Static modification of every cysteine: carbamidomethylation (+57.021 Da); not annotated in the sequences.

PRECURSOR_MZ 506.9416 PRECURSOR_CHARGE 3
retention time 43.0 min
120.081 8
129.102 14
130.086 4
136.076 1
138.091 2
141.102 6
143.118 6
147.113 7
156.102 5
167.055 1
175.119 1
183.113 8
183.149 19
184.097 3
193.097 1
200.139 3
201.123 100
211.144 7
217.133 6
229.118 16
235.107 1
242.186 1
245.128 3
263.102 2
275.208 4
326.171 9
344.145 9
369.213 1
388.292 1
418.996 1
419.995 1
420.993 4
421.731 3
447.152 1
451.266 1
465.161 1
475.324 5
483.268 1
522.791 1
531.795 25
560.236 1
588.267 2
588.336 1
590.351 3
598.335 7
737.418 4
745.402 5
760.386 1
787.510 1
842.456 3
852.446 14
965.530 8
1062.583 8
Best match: DLDLPLDFDSLKK
Est. probability: 99%
Molecular formula: C69H111N15O23 | Precursor error: +3.4 ppm | Bonds covered: 11 of 12 | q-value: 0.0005 | Protein match: NADH dehydrogenase (Quinone) (Cthe_0429, A3DCI8) | Residues the ladder does not order: D1-L2
Explained peaks: immonium F at 120.081, y1-H2O at 129.102, y1-NH3 at 130.086, y1 at 147.113, int LP-CO at 183.149, a2 at 201.123, int LP at 211.144, b2 at 229.118, int DF-CO at 235.107, int LK at 242.186, int DF at 263.102, y2 at 275.208, int DLP at 326.171, b3 at 344.145, y6²⁺ at 369.213, y3 at 388.292, int DFDS at 465.161, y4 at 475.324, y8²⁺ at 483.268, y9-H2O²⁺ at 522.791, y9²⁺ at 531.795, int PLDFD at 588.267, y10²⁺ at 588.336, y5 at 590.351, y6 at 737.418, y7 at 852.446, y8 at 965.530, y9 at 1062.583

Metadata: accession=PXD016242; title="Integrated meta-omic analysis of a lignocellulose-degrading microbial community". Sample details: organism: SEM1b microbial consortium (Ruminiclostridium thermocellum, Coprothermobacter proteolyticus, Methanothermobacter thermautotrophicus and others); material: cells from culture; medium: spruce cellulose medium; time: 13 h. The digesting enzyme was trypsin. How were the spectra acquired? On Q Exactive, using HCD.